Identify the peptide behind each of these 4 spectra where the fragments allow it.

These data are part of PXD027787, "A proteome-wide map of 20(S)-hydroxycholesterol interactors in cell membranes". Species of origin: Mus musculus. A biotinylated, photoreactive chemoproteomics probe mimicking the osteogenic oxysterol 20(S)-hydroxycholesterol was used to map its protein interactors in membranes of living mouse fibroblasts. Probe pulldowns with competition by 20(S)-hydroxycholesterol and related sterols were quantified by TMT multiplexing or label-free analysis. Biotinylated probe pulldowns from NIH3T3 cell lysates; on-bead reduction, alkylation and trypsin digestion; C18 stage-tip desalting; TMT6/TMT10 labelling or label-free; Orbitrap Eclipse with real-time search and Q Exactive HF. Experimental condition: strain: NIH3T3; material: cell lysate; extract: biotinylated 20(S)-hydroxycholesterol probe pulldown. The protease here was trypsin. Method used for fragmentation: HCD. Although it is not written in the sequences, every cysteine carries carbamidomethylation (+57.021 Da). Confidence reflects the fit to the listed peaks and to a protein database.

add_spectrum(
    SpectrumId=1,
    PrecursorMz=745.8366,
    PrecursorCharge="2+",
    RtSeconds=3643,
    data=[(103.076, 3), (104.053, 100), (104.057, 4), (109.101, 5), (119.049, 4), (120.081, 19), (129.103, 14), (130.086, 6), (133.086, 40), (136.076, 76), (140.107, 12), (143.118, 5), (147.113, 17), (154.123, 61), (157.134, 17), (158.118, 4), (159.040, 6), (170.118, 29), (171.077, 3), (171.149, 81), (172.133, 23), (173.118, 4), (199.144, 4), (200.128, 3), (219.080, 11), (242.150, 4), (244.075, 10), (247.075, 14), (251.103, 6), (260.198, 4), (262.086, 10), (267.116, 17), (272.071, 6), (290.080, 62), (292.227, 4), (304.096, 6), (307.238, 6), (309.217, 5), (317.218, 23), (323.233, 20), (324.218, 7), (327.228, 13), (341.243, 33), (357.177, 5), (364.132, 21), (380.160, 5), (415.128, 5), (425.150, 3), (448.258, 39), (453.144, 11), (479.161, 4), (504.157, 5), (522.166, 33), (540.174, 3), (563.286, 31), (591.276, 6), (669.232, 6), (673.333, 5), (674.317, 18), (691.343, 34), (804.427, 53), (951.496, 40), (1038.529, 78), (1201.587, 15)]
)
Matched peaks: 104.053 M immonium; 120.081 F immonium; 129.103 y1-H2O; 130.086 y1-NH3; 136.076 Y immonium; 147.113 y1; 159.040 b1; 219.080 int DM-CO; 242.150 int LQ; 247.075 int DM; 251.103 int YS; 260.198 y2; 262.086 a2; 272.071 b2-H2O; 290.080 b2; 304.096 int DMG; 317.218 y3; 357.177 int LQD; 425.150 a3; 448.258 y4; 453.144 b3; 522.166 b4-H2O; 540.174 b4; 563.286 y5; 669.232 b5-H2O; 673.333 y6-H2O; 674.317 y6-NH3; 691.343 y6; 804.427 y7; 951.496 y8; 1038.529 y9; 1201.587 y10
Rank 1: [Carbamyl]-DMYSFLQDMGLK, more likely than not, 80%

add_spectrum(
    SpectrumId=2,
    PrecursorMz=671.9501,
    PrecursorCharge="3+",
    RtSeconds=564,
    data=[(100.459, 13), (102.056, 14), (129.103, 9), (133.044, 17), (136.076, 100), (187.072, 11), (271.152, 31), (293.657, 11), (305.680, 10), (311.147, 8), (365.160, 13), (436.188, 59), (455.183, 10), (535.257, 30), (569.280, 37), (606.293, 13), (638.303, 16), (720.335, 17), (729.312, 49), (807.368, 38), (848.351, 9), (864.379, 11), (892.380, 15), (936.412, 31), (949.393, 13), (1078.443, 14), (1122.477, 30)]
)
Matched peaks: 102.056 E immonium; 129.103 y1-H2O; 133.044 C(cam) immonium; 136.076 Y immonium; 187.072 int GE; 271.152 b2; 365.160 b6++; 436.188 y3; 535.257 y4; 569.280 b5; 606.293 y5; 720.335 y6; 729.312 b6; 807.368 y7; 864.379 a7; 892.380 b7; 936.412 y8; 949.393 b8; 1078.443 b9; 1122.477 y10
Rank 1: RNPSNCYGEESNAVCEK, almost certain, 99%
Elemental formula: C79H124N26O32S2; Matched intensity: 88%; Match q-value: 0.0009; Termini: one end was not made by the enzyme; Order not fixed by the main ion series: R1-N2, P3-N5, C15-K17

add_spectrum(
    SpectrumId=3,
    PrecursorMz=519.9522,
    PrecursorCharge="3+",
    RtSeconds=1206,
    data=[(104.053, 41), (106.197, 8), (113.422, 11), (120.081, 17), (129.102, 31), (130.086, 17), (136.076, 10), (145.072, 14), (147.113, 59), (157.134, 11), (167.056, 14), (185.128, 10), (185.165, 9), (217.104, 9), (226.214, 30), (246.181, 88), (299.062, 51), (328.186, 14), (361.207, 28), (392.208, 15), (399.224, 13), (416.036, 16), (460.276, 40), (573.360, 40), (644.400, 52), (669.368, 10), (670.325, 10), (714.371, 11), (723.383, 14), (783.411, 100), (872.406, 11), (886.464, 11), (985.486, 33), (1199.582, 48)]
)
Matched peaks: 104.053 M immonium; 129.102 y1-H2O; 130.086 y1-NH3; 147.113 y1; 157.134 int AI-CO; 185.128 int AI; 246.181 y2; 328.186 int IVD; 361.207 y3; 392.208 b8++; 399.224 int AIVD; 460.276 y4; 573.360 y5; 644.400 y6; 669.368 b7; 714.371 y14-NH3++; 783.411 b8; 985.486 b10
Rank 1: IGSRPASNMAIVDVK, almost certain, 99%
Elemental formula: C66H116N20O21S; Matched intensity: 69%; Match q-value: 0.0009; Termini: one end was not made by the enzyme; Order not fixed by the main ion series: I1-S7

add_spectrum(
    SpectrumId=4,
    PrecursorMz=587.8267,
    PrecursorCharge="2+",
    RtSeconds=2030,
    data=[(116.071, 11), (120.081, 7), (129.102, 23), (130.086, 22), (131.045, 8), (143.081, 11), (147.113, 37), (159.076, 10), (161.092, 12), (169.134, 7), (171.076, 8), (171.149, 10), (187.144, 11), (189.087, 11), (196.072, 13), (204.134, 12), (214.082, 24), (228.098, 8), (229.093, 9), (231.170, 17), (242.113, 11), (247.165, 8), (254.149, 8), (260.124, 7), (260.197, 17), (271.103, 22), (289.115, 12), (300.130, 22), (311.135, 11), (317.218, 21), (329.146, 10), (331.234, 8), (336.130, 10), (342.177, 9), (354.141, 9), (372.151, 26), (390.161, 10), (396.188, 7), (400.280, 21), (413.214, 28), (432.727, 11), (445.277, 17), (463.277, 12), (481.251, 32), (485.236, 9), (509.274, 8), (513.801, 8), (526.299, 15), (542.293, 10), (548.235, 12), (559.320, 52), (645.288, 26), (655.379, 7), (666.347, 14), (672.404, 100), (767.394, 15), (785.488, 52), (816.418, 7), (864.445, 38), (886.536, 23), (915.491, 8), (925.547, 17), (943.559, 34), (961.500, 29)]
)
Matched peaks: 129.102 y1-H2O; 130.086 y1-NH3; 131.045 b1; 147.113 y1; 159.076 int TG; 214.082 b2-H2O; 229.093 int NN; 242.113 int TGT-H2O; 260.124 int TGT; 260.197 y2; 271.103 b3-H2O; 289.115 b3; 300.130 int NNA; 331.234 y3; 342.177 int LNN; 372.151 b4-H2O; 390.161 b4; 413.214 int LNNA; 445.277 y4; 463.277 y9-H2O++; 485.236 b5-H2O; 513.801 y10-H2O++; 542.293 y5-NH3; 559.320 y5; 655.379 y6-NH3; 672.404 y6; 785.488 y7; 886.536 y8; 925.547 y9-H2O; 943.559 y9
Rank 1: [Carbamyl]-STGTLLNNAIK, highly likely, 90%
Elemental formula: C49H87N15O18; Matched intensity: 58%; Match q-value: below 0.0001; Order not fixed by the main ion series: none